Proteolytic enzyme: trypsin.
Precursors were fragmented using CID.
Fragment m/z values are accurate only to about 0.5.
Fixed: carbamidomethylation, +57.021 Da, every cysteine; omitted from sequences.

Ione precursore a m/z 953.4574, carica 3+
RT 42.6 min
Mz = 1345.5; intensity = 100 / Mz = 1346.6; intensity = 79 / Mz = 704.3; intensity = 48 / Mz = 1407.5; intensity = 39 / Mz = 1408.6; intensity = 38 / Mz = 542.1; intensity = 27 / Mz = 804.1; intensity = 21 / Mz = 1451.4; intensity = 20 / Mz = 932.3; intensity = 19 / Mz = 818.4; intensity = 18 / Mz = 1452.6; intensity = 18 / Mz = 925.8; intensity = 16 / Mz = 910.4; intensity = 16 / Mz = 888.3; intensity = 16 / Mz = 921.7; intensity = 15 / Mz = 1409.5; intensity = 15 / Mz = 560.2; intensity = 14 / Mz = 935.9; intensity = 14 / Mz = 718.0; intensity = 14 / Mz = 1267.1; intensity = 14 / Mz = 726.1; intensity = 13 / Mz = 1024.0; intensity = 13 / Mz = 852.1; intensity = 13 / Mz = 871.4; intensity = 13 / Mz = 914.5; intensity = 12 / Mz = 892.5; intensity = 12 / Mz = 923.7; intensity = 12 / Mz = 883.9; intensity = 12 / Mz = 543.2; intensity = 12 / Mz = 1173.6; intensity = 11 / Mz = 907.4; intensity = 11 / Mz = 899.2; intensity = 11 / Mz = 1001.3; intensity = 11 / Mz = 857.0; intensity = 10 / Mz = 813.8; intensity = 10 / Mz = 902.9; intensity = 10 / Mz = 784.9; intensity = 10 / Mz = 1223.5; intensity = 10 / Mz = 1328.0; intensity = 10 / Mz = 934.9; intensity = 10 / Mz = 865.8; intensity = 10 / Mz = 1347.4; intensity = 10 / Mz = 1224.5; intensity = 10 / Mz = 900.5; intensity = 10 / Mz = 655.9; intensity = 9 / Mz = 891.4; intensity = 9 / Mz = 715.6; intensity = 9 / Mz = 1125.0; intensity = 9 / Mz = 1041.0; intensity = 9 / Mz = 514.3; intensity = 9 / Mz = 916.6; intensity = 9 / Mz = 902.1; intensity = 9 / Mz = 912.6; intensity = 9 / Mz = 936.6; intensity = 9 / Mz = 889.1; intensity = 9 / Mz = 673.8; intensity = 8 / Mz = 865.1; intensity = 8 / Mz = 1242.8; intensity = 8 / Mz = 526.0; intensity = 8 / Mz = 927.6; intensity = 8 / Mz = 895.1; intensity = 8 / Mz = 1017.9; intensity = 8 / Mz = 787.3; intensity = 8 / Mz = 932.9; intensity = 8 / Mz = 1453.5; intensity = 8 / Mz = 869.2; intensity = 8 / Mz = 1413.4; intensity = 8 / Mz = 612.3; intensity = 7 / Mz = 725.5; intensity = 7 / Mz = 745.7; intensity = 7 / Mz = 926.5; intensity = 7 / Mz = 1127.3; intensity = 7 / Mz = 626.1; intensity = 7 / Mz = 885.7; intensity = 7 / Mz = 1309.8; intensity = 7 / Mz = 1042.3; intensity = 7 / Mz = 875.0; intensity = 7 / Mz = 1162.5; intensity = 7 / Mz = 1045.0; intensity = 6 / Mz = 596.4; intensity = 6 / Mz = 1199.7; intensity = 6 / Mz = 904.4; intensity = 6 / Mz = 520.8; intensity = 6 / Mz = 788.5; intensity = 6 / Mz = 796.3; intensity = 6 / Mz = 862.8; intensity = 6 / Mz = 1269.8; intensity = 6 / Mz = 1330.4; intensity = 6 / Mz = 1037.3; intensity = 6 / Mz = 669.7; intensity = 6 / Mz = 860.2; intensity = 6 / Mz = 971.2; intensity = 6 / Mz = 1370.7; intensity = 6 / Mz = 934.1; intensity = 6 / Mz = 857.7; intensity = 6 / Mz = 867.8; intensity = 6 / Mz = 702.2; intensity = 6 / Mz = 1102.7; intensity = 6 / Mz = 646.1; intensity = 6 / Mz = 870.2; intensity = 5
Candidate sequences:
* TPSKDQEAPSPEALPSPGQESPDGPSPR (0.90)
Theoretical neutral mass: 2857.3366 Da
Mass error: +4.8 ppm
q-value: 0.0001
Residues whose order the peaks leave open: T1-P2, S3-A8, P9-E12, P15-S16, P17-E20, S21-D23, G24-R28
Fragment assignments: 704.3 [y14 2+], 1407.5 [y14], 1408.6 [y14 M+1], 1451.4 [b14], 818.4 [b16 2+], 1452.6 [b14 M+1], 726.1 [b14 2+], 1024.0 [b20 2+], 1173.6 [b23 2+], 1001.3 [y20 2+], 1223.5 [y12], 1224.5 [y12 M+1], 796.3 [y16 2+], 1330.4 [y26 2+], 669.7 [b13 2+]